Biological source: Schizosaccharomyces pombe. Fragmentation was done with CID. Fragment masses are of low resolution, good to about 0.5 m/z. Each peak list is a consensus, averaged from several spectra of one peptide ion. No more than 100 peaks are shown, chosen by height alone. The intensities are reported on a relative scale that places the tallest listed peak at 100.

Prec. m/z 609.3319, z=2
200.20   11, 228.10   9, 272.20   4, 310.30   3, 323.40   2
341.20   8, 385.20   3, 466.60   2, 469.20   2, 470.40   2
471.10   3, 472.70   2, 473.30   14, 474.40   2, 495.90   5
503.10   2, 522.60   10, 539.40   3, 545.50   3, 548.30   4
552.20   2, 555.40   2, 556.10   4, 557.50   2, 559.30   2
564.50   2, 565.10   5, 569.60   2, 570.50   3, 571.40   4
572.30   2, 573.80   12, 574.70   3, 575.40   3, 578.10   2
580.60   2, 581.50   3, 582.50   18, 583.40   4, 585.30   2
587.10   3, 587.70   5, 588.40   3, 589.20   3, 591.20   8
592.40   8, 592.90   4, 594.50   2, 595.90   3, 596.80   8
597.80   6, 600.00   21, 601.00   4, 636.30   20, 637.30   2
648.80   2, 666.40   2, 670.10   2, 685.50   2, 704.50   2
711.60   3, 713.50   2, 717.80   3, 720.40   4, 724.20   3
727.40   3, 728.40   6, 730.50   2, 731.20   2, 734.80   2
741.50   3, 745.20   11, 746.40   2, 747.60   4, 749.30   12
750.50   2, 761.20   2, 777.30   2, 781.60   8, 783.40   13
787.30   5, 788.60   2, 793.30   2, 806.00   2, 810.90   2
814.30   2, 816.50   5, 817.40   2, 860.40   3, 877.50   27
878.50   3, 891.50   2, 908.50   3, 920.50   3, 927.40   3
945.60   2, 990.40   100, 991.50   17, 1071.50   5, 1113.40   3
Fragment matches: 310.30 y2; 473.30 y3; 636.30 y4; 749.30 y5; 877.50 y6; 990.40 y7; 228.10 b2; 341.20 b3; 469.20 b4; 582.50 b5; 745.20 b6; 908.50 b7; 1071.50 b8; 860.40 y6-NH3; 727.40 b6-H2O; 728.40 b6-NH3; 200.20 a2; 474.40 y3 iso1; 583.40 b5 iso1; 637.30 y4 iso1; 878.50 y6 iso1; 991.50 y7 iso1
Proposed peptide: NILQLYYYK (99%)
Chemical formula: C60H88N12O15
Theoretical neutral mass: 1216.6492 Da
Intensity explained: 50%
Order not fixed by the main ion series: N1-I2